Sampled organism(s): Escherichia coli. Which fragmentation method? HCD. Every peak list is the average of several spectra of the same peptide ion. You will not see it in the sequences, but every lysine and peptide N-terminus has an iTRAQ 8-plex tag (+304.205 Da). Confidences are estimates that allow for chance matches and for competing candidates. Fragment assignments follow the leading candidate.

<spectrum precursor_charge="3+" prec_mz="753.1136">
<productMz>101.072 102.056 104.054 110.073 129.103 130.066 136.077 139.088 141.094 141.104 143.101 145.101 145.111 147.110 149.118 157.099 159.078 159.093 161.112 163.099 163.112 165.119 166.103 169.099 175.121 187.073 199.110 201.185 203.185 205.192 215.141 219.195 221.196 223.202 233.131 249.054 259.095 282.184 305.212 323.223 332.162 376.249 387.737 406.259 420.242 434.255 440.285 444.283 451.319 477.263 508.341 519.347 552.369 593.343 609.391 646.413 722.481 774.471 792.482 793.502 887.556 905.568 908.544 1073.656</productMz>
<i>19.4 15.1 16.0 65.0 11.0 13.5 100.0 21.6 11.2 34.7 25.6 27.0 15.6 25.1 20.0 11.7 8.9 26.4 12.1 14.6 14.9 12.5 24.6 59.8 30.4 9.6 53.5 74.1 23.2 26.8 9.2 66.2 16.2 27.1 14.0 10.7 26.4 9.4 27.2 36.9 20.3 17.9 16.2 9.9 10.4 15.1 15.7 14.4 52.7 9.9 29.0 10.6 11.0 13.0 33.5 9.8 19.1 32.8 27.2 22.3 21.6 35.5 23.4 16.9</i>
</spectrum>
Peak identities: 451.319 [y1], 508.341 [y2], 609.391 [y3], 722.481 [y4], 793.502 [y5], 908.544 [y6], 406.259 [b1], 519.347 [b2], 792.482 [b5], 905.568 [b6], 1073.656 [b8], 774.471 [b5-18], 887.556 [b6-18], 282.184 [int(LPA)], 332.162 [int(PAY)], 136.077 [Y immonium], 305.212 [tag ion]
Proposed sequence: TLTATLPAYLN[Deamidated]ALTGK (0.99)
Modifications: deamidation on N11
Elemental formula: C89[13C]14H173N23[15N]2O30
Calculated mass: 2256.3191 Da
Bond coverage: 11 of 15
Source protein: Protein translocase subunit SecA (secA, P10408)
Protein positions: 109-124
Taxon: Escherichia coli
Stretches of unproven order: T3-T5, P7-A8, Y9-L10